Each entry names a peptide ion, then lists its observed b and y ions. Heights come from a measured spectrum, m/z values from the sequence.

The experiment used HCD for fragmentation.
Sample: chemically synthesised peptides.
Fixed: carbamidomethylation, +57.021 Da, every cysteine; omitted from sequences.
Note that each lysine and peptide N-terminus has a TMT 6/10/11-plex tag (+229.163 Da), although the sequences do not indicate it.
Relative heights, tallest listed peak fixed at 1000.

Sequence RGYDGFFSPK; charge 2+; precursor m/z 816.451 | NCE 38
376.276: 230 <y1>, 386.271: 240 <b1>, 443.293: 30 <b2>, 463.240: 10 <b6++>, 473.328: 780 <y2>, 536.774: 10 <b7++>,
560.361: 210 <y3>, 580.290: 20 <b8++>, 606.356: 80 <b3>, 707.429: 70 <y4>, 721.383: 1000 <b4>, 778.405: 30 <b5>,
854.497: 20 <y5>, 911.519: 340 <y6>, 925.473: 30 <b6>, 1026.546: 20 <y7>, 1072.541: 30 <b7>, 1159.573: 30 <b8>,
1246.631: 50 <y9>, 1256.626: 20 <b9>

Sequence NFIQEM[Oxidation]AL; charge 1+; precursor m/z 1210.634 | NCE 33
344.213: 410 <b1>, 350.174: 20 <y3>, 491.282: 1000 <b2>, 604.366: 900 <b3>, 732.424: 640 <b4>, 861.467: 790 <b5>,
1008.502: 120 <b6>, 1079.539: 60 <b7>

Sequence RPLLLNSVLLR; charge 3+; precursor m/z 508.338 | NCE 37
175.119: 1000 <y1>, 193.639: 90 <b1++>, 288.203: 110 <y2>, 298.708: 150 <b3++>, 355.250: 210 <b4++>, 386.271: 60 <b1>,
401.287: 340 <y3>, 411.792: 240 <b5++>, 468.813: 370 <b6++>, 500.355: 210 <y4>, 512.329: 1000 <b7++>, 561.863: 920 <b8++>,
569.371: 50 <y10++>, 587.388: 510 <y5>, 596.408: 90 <b3>, 618.406: 560 <b9++>, 674.948: 170 <b10++>, 701.430: 860 <y6>,
709.492: 100 <b4>, 814.515: 470 <y7>, 822.576: 50 <b5>, 927.599: 140 <y8>, 936.619: 40 <b6>, 1023.651: 140 <b7>,
1040.683: 30 <y9>, 1122.720: 130 <b8>, 1137.735: 180 <y10>, 1235.804: 30 <b9>

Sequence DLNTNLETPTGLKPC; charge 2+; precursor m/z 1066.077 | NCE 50
179.048: 120 <y1>, 276.101: 140 <y2>, 345.197: 1000 <b1>, 458.281: 180 <b2>, 572.324: 220 <b3>, 673.372: 80 <b4>,
787.415: 130 <b5>, 900.499: 20 <b6>, 1029.541: 20 <b7>